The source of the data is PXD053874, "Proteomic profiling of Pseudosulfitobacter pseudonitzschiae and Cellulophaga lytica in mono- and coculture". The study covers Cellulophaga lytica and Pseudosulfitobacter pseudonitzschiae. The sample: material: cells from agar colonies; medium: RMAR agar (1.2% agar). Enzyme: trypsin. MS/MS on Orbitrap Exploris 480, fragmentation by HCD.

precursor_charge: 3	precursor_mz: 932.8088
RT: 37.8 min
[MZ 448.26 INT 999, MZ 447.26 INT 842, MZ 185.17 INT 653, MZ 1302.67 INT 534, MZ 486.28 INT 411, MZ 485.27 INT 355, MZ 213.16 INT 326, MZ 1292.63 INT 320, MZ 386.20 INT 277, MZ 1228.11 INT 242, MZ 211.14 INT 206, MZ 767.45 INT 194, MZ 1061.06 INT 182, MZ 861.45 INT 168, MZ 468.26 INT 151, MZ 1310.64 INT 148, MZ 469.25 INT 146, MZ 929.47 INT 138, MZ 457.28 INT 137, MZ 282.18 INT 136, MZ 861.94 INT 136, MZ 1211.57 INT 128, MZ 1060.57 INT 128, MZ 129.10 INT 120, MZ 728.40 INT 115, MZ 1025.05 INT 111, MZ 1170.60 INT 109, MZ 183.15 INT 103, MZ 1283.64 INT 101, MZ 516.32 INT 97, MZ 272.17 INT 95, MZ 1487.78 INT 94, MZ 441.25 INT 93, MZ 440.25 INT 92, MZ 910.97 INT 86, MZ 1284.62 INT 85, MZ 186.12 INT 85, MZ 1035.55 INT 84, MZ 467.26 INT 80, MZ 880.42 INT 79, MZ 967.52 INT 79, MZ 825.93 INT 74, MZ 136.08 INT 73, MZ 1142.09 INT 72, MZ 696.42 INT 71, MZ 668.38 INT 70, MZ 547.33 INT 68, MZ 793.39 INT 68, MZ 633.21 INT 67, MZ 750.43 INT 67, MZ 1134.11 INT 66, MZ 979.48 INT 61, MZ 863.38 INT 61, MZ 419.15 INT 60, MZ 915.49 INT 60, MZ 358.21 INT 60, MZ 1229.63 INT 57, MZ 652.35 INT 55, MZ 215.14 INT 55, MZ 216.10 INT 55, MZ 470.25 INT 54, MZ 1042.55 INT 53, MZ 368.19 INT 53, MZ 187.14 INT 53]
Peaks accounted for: 136.08: immonium Y | 185.17: a2 | 213.16: b2 | 386.20: y3-NH3 | 447.26: LVAY internal | 516.32: y4 | 728.40: y6 | 825.93: y14^2 | 861.45: y15^2 | 863.38: b8 | 910.97: y16^2 | 929.47: y8 | 967.52: y17^2 | 1025.05: y18^2 | 1042.55: y9 | 1060.57: y19^2 | 1142.09: y20^2 | 1170.60: y21^2 | 1228.11: y22^2 | 1283.64: y23-H2O^2 | 1292.63: y23^2 | 1302.67: y11 | 1487.78: y13
Candidate sequences:
  VIEN(+0.98)GYADLVAYGKPYISNPDLVER (98%)
Modified residues: deamidation on N4
Formula: C127H194N30O41
Monoisotopic mass: 2795.4018 Da
Matched intensity: 47%
Cleavages seen: 16 of 24
Protein match: 12-oxophytodienoate reductase (Celly_2878, F0RBP5)
Residues: 309-333
Organism: Cellulophaga lytica
Precursor neutral mass: 2795.405 Da
Order not shown by the fragments: V1-I2, G13-K14, P15-Y16, S18-N19, P20-D21, L22-R25